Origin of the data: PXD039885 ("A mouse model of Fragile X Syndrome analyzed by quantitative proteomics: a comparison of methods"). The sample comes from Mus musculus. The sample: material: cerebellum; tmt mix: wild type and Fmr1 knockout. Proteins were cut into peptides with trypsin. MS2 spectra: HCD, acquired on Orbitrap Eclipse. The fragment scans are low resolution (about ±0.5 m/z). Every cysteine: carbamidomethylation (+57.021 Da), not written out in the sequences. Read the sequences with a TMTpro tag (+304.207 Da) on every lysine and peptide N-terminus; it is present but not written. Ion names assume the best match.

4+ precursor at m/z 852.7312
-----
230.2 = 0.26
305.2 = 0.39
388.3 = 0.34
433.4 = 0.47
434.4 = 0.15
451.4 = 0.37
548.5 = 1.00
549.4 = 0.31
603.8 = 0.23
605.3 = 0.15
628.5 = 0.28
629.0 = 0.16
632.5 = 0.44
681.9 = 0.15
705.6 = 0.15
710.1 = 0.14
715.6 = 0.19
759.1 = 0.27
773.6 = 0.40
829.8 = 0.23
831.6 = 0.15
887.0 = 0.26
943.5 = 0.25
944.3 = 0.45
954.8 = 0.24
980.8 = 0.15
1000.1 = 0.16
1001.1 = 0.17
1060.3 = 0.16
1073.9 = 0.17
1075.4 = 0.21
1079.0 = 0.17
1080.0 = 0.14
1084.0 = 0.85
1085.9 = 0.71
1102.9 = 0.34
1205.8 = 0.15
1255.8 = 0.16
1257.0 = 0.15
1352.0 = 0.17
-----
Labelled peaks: 451.4 y1, 548.5 y2, 980.8 y3, 1205.8 y5, 603.8 y5 2+, 705.6 y7 2+, 1255.8 b8, 628.5 b8 2+, 829.8 b12 2+, 943.5 b14 2+, 1000.1 b15 2+, 1073.9 b16 2+, 433.4 b1 or y1-H2O, 549.4 y2 iso1, 1257.0 b8 iso1
Best match: QPQQRPTDMSALNNLFGPQKPK 90%
Monoisotopic mass: 3406.8965 Da | Precursor mass error: -0.2 ppm | From protein: SCY1-like protein 2 (Scyl2, Q8CFE4) | Protein positions: 829-850 | Protein's organism: Mus musculus | Order not shown by the fragments: Q1-D8, M9-L12, P18-Q19